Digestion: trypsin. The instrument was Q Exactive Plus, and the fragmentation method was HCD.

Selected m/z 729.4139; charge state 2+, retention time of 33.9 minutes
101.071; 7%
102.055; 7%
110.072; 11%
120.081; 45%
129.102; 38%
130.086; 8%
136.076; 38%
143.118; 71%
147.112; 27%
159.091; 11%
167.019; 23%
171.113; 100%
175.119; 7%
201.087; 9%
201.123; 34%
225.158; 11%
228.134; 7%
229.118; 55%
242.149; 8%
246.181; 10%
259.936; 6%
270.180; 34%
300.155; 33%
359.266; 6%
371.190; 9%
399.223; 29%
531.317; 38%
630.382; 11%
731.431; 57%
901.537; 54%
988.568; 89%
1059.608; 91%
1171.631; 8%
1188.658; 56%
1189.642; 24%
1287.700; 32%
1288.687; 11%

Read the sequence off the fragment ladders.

The precursor at m/z 729.4139 with charge 2+ has a neutral mass of 1456.813 Da.

y-ion ladder, read starting at the C-terminus, from H2O plus a proton (19.018):
y1 147.112: +128.094 = K
y2 246.181: +99.069 = V
y3 359.266: +113.085 = L/I
y5 531.317: +172.051 = a gap, perhaps D + G
y6 630.382: +99.065 = V
y7 731.431: +101.049 = T
y9 901.537: +170.106 = a gap, perhaps A + V, or G + L/I
y10 988.568: +87.031 = S
y11 1059.608: +71.040 = A
y12 1188.658: +129.050 = E
Gap between the last y ion and the whole peptide (MH+): 269.16 = a gap of unknown composition

b ladder from the N-terminus, baseline proton = 1.007:
b2 171.113: +170.106 = a gap, perhaps A + V, or G + L/I
b3 270.180: +99.067 = V
b4 399.223: +129.043 = E

Combined: <gap 170.106>VEAS<gap 170.106>TV<gap 172.051>LVK. These steps give only the mass of each gap. I and L are not distinguished.

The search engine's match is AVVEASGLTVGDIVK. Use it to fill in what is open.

AV accounts for the 170.106 gap (calc. 170.106).
GL accounts for the 170.106 gap (calc. 170.106).
GD accounts for the 172.051 gap (calc. 172.048).
Peptide mass: 1456.814 Da (calculated).

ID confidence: 0.99
Fragment annotation: 102.055 imm(E) | 129.102 y1-H2O | 130.086 y1-NH3 | 143.118 a2 | 147.112 y1 | 171.113 b2 | 201.087 int(EA) | 201.123 int(TV) | 229.118 int(VE) | 246.181 y2 | 270.180 b3 | 300.155 int(VEA) | 359.266 y3 | 399.223 b4 | 531.317 y5 | 630.382 y6 | 731.431 y7 | 901.537 y9 | 988.568 y10 | 1059.608 y11 | 1171.631 y12-NH3 | 1188.658 y12 | 1287.700 y13